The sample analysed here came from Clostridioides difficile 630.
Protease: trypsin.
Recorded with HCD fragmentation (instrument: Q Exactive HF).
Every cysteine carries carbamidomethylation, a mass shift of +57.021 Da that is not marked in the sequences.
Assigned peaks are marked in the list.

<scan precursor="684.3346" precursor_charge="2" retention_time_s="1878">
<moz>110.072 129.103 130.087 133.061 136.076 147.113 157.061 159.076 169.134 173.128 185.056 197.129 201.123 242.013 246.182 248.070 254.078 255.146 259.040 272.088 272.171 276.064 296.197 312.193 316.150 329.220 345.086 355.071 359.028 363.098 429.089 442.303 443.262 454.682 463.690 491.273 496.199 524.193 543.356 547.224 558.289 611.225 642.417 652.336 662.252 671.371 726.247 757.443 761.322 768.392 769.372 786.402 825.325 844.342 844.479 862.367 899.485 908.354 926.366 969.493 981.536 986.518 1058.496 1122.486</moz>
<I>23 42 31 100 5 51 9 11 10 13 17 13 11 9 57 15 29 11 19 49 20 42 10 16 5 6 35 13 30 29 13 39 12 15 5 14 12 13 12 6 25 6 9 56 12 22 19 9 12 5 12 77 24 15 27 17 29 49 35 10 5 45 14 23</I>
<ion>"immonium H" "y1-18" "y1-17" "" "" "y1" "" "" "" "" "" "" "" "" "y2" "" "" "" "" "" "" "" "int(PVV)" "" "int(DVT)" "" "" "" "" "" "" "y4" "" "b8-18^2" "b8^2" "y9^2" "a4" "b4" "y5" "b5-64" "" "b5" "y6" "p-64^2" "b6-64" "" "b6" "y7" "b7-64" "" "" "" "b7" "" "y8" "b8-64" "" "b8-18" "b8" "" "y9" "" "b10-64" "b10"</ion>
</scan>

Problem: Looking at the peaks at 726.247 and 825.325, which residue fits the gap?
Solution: Difference 99.078, in line with valine (V) (residue mass 99.068).

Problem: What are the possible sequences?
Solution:
- [Gln->pyro-Glu]-QM[Oxidation]QHSDVTPVVK (confidence 0.99)

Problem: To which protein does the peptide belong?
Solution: Ferredoxin (CD630_02950, Q18D37), residues 182 to 193.